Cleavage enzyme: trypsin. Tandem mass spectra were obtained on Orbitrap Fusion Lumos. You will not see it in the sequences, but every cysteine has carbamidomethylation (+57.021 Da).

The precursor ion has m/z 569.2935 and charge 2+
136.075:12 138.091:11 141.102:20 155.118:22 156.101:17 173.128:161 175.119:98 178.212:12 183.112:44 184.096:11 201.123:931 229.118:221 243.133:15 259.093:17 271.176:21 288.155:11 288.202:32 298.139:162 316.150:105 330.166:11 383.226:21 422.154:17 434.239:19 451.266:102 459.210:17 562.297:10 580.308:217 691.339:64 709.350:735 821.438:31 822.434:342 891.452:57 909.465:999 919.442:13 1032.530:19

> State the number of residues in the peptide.
The peptide has 9 residues.

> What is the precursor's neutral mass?
By the relation M = (m/z − 1.00728) × 2, M is 1136.572 Da.

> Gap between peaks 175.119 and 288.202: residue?
Observed difference: 113.083. Matching residue: leucine or isoleucine (L/I). Residue mass: 113.084.

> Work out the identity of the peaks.
136.075 (Y immonium); 175.119 (y1); 201.123 (a2); 229.118 (b2); 243.133 (internal-IE); 259.093 (internal-EE); 271.176 (y2-NH3); 288.155 (a3); 288.202 (y2); 298.139 (b3-H2O); 316.150 (b3); 330.166 (internal-SIE); 422.154 (internal-EEY); 434.239 (y3-NH3); 451.266 (y3); 459.210 (internal-SIEE); 562.297 (y4-H2O); 580.308 (y4); 691.339 (y5-H2O); 709.350 (y5); 822.434 (y6); 891.452 (y7-H2O); 909.465 (y7)

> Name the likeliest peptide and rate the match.
DLSIEEYIR - 99%

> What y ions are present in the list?
y1, y2, y3, y4, y5, y6 and y7.